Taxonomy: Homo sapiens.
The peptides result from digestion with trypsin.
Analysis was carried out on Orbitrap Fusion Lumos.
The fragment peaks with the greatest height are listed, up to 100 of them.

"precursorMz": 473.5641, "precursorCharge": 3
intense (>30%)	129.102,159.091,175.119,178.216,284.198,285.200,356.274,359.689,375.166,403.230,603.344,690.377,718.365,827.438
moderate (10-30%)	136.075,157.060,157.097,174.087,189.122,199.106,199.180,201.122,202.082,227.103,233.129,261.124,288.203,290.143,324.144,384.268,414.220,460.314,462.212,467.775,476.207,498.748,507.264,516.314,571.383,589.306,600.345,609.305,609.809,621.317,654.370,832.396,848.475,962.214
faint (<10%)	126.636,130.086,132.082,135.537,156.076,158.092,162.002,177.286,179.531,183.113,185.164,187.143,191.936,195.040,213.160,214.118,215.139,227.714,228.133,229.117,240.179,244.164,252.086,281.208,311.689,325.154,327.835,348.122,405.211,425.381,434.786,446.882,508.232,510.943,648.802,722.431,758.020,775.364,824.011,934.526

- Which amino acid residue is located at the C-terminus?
  It is arginine (R).

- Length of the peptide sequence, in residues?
  12 amino acid residues.

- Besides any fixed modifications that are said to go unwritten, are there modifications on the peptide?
  No modification to report.

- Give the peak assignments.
  158.092 → y1-NH3
159.091 → Imm-W
174.087 → a2
175.119 → y1
202.082 → b2
290.143 → y2
403.230 → y3
405.211 → y7-H2O++
414.220 → y7++
498.748 → y8-NH3++
507.264 → y8++
516.314 → y4
603.344 → y5
609.305 → y10++
609.809 → y10++ M+1
690.377 → y6
827.438 → y7

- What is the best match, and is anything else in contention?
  {"NSGFWHSSLIDR": "very strong, 99%"}

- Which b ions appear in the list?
  b2.

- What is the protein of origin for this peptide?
  Torsin-1A (TOR1A, O14656), residues 249 to 260.

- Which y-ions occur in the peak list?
  y1, y2, y3, y4, y5, y6, y7, y8 and y10.